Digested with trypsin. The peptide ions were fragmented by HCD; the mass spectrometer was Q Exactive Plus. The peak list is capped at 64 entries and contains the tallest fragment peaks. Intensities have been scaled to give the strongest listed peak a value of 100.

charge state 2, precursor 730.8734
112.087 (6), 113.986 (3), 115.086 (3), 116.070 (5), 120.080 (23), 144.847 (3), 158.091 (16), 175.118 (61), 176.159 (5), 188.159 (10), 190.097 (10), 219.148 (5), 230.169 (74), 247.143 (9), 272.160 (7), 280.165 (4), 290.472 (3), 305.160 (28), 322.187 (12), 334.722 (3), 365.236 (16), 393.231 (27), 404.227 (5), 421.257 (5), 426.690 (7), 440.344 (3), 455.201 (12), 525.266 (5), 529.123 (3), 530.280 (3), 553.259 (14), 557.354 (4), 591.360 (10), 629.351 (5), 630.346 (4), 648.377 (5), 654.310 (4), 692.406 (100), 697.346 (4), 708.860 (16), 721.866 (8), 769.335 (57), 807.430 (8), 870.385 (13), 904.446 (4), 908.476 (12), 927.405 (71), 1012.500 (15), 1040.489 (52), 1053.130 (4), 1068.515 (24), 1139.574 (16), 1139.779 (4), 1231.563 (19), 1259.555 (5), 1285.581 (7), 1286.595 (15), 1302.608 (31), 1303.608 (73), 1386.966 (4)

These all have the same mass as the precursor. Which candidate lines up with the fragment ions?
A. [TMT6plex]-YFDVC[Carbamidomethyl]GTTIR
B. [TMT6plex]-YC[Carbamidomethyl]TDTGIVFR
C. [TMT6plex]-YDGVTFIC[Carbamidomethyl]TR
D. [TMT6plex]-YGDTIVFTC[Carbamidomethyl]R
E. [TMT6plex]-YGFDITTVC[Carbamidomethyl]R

B
Tally of matched b and y ions: 3 for A, 16 for B, 3 for C, 3 for D and 3 for E.

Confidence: secure, 99%
Ion assignments:
- 692.406: y6
- 230.169: whole tag
- 927.405: b6
- 175.118: y1
- 769.335: b4
- 1040.489: b7
- 305.160: y2-NH3
- 393.231: b1
- 1068.515: y9
- 120.080: F immonium
- 365.236: a1
- 158.091: y1-NH3
- 1012.500: a7
- 553.259: b2
- 870.385: b5
- 908.476: y8
- 322.187: y2
- 591.360: y5
- 247.143: int(VF)
- 721.866: precursor-H2O++
- 807.430: y7
- 272.160: int(TGI)
- 112.087: R-NH3 immonium
- 404.227: y7++
- 525.266: a2
- 219.148: int(VF-CO)
- 421.257: y3
- 654.310: b3